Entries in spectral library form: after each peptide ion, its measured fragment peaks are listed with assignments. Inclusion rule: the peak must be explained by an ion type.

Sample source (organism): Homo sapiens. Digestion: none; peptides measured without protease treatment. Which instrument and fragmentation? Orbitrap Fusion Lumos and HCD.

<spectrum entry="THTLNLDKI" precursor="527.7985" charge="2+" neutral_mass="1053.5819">
<MZ>110.071 132.102 239.114 260.197 349.708 462.250 518.793 715.432 795.400 816.483</MZ>
<rel>0.27 0.37 1.00 0.28 0.18 0.27 0.33 0.17 0.43 0.68</rel>
<ion>"imm(H)" "y(1)" "b(2)" "y(2)" "y(6)-NH3++" "b(8)++" "prec-H2O++" "y(6)" "b(7)" "y(7)"</ion>
</spectrum>
Est. probability: 99%

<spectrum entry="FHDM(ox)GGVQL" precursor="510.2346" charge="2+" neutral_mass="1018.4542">
<MZ>110.071 120.081 132.102 228.134 242.150 243.134 260.160 285.135 331.123 380.657 400.161 547.197 597.241 604.217 633.244 643.229 661.240 696.310 732.314 742.299 760.308 824.369 888.367</MZ>
<rel>0.04 0.04 0.29 0.05 0.35 0.43 0.13 0.11 0.24 0.08 0.09 0.08 0.15 0.08 0.04 0.04 1.00 0.27 0.37 0.06 0.95 0.13 0.31</rel>
<ion>"imm(H)" "imm(F)" "y(1)" "internal-VQ" "y(2)-H2O" "y(2)-NH3" "y(2)" "b(2)" "b(6)++" "b(7)++" "b(3)" "b(4)" "b(6)-CH4SO" "b(5)" "a(6)" "b(6)-H2O" "b(6)" "b(7)-CH4SO" "a(7)" "b(7)-H2O" "b(7)" "b(8)-CH4SO" "b(8)"</ion>
</spectrum>
Est. probability: 99%

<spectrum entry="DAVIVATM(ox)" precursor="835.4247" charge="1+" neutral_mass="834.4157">
<MZ>166.053 185.165 187.071 213.160 249.090 267.101 272.161 284.197 286.140 320.127 338.139 371.228 399.224 419.197 437.209 498.292</MZ>
<rel>0.22 0.05 0.12 0.12 0.05 0.28 0.04 0.06 1.00 0.14 0.10 0.05 0.56 0.14 0.07 0.18</rel>
<ion>"y(1)" "internal-VI-CO" "b(2)" "internal-VI" "y(2)-H2O" "y(2)" "internal-VAT" "internal-AVI" "b(3)" "y(3)-H2O" "y(3)" "a(4)" "b(4)" "y(4)-H2O" "y(4)" "b(5)"</ion>
</spectrum>
Est. probability: 99%

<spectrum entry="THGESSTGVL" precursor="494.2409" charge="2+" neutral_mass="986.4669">
<MZ>110.072 129.102 132.102 157.097 217.082 231.170 239.114 341.643 370.154 425.179 512.212 581.231 599.245 682.279 700.293 729.314 739.301 757.311 828.385 838.368 856.380</MZ>
<rel>0.05 0.13 0.36 0.03 0.02 0.06 0.07 0.04 0.11 0.05 0.06 0.04 0.03 0.07 0.04 0.05 0.43 1.00 0.14 0.06 0.40</rel>
<ion>"imm(H)" "internal-GV-CO" "y(1)" "internal-GV" "internal-ES" "y(2)" "b(2)" "b(7)-H2O++" "b(8)-H2O++" "b(4)" "b(5)" "b(6)-H2O" "b(6)" "b(7)-H2O" "b(7)" "a(8)" "b(8)-H2O" "b(8)" "a(9)" "b(9)-H2O" "b(9)"</ion>
</spectrum>
Est. probability: 99%